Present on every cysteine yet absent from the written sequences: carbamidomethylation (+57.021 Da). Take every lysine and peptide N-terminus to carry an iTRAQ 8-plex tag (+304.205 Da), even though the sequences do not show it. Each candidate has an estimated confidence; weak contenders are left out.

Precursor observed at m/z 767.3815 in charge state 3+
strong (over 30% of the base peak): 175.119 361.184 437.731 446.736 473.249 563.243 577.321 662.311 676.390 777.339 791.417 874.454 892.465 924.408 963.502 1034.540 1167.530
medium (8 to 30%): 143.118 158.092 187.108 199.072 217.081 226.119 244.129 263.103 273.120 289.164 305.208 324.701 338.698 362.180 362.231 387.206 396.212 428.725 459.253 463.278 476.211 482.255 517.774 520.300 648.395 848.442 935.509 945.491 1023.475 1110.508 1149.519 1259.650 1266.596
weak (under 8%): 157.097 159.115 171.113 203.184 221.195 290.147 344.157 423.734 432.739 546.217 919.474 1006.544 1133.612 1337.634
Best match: GTGGVDTAAVGSVFDVSN(deam)ADR [almost certain, 99%]
Elemental formula: C89[13C]7H154N27[15N]O37 | Mass error: -0.4 ppm | Bond coverage: 20 of 20 | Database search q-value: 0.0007 | Precursor neutral mass: 2299.123 Da | Residues whose order the peaks leave open: none
Fragment assignments:
| m/z | ion |
|---|---|
| 143.118 | internal AV-CO |
| 157.097 | internal GV |
| 158.092 | y1-NH3 |
| 159.115 | internal SV-CO |
| 171.113 | internal AV |
| 175.119 | y1 |
| 187.108 | internal SV |
| 199.072 | internal DT-H2O |
| 217.081 | internal DT |
| 226.119 | internal TAA-H2O |
| 244.129 | internal TAA |
| 263.103 | internal FD |
| 273.120 | y2-NH3 |
| 290.147 | y2 |
| 344.157 | y3-NH3 |
| 361.184 | y3 |
| 362.231 | b1 |
| 463.278 | b2 |
| 476.211 | y4 |
| 520.300 | b3 |
| 546.217 | y5-NH3 |
| 563.243 | y5 |
| 577.321 | b4 |
| 648.395 | a5 |
| 662.311 | y6 |
| 676.390 | b5 |
| 777.339 | y7 |
| 791.417 | b6 |
| 874.454 | b7-H2O |
| 892.465 | b7 |
| 924.408 | y8 |
| 935.509 | a8 |
| 945.491 | b8-H2O |
| 963.502 | b8 |
| 1006.544 | a9 |
| 1023.475 | y9 |
| 1034.540 | b9 |
| 1110.508 | y10 |
| 1133.612 | b10 |
| 1149.519 | y11-H2O |
| 1167.530 | y11 |
| 1259.650 | b12-H2O |
| 1266.596 | y12 |
| 1337.634 | y13 |

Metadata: Material from Sus scrofa domesticus was analysed. Proteins were cut into peptides with trypsin. Fragmentation: HCD; instrument: Orbitrap Fusion.